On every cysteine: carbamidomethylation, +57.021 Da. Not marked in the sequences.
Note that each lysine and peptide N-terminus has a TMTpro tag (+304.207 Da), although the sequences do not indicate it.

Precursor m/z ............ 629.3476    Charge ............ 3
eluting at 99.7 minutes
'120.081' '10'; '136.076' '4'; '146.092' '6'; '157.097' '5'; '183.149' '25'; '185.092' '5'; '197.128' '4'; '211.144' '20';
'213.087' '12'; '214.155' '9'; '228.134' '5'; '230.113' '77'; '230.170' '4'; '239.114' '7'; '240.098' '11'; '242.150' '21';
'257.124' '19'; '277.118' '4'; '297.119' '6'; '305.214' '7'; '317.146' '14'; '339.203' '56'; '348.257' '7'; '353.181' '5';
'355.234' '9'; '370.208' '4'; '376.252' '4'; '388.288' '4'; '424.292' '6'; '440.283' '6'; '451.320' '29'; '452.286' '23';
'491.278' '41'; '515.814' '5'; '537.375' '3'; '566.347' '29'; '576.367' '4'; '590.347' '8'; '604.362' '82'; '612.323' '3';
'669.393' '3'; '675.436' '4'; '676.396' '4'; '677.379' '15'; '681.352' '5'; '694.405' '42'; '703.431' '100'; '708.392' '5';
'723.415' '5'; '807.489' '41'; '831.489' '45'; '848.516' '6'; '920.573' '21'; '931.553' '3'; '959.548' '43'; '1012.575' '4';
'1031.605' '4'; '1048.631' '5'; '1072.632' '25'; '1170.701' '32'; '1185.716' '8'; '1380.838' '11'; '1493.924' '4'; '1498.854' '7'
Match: ADIVQQLLQQGASPN (99%)
Modifications: only the fixed ones; Mass error: -1.1 ppm; Intensity explained: 54%; Protein match: Ankyrin-3 (Ank3, O70511); Position in protein: 520-534; Observed mass: 1885.021 Da
Ions assigned: 157.097 int. SP-CO; 185.092 int. SP; 213.087 y2-NH3; 214.155 int. QL-CO; 228.134 int. VQ; 230.113 y2; 242.150 int. QL; 257.124 int. QQ; 305.214 whole tag; 317.146 y3; 348.257 a1; 355.234 int. QLL; 370.208 int. QQL; 376.252 b1; 491.278 b2; 576.367 a3; 604.362 b3; 675.436 a4; 703.431 b4; 831.489 b5; 931.553 a6; 959.548 b6; 1072.632 b7; 1185.716 b8; 1498.854 b11

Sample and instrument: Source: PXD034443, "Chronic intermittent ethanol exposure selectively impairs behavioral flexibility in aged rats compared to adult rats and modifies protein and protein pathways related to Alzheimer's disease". The biological material was derived from Rattus norvegicus. The sample: material: hippocampus; time: aged (70 weeks old at start); tmt mix: ethanol gavage and water gavage rats; fraction: 12. The proteins underwent trypsin digestion. Mass spectrometer: Q Exactive HF.